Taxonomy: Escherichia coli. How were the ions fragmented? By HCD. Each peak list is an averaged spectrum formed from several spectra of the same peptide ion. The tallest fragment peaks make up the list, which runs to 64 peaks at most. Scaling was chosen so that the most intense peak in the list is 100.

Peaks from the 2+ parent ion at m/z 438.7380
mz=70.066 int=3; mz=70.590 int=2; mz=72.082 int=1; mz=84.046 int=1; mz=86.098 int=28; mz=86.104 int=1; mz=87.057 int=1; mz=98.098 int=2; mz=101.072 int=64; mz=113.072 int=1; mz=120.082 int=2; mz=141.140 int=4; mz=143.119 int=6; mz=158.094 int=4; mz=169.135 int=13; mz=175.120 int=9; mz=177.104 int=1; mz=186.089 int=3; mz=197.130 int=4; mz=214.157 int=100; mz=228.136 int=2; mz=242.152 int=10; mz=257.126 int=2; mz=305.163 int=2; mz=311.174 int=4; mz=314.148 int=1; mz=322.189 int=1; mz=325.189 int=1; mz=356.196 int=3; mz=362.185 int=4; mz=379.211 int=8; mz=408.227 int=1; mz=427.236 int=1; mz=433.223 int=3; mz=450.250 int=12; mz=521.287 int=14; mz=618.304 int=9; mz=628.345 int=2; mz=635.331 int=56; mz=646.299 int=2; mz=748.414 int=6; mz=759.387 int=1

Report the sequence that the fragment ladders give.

The precursor has m/z 438.7380 and charge 2+, which gives a neutral mass of 875.461 Da.

y series, reading in from the C-terminus, initial value water plus a proton (19.018):
y1 175.120: +156.102 = R
y2 322.189: +147.069 = F
y3 379.211: +57.022 = G
y4 450.250: +71.039 = A
y5 521.287: +71.037 = A
y6 635.331: +114.044 = N
y7 748.414: +113.083 = L/I
Delta mass, final y ion to intact peptide (MH+): 128.05 = a mass that would fit Q, or A + G

Series: b; read from: N-terminus; start: a proton (1.007):
b2 242.152: +241.145 = a mass that would fit L/I + Q
b3 356.196: +114.044 = N
b4 427.236: +71.040 = A

Result: [128.05 Da]LNAAGFR, incomplete where a mass is shown. Read L as L or I.

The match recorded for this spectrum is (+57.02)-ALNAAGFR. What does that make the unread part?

- (+57.02)-A: calculated 128.059, observed 128.05
The peptide's calculated mass is 875.461 Da.

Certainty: high, 99%
What each peak is: imm L/I (86.098), imm N (87.057), a1 (101.072), imm F (120.082), y1-NH3 (158.094), y1 (175.120), internal NA (186.089), a2 (214.157), internal LN (228.136), b2 (242.152), internal NAA (257.126), y2-NH3 (305.163), internal NAAG (314.148), y2 (322.189), b3 (356.196), y3-NH3 (362.185), y3 (379.211), b4 (427.236), y4-NH3 (433.223), y4 (450.250), y5 (521.287), y6-NH3 (618.304), y6 (635.331), y7 (748.414)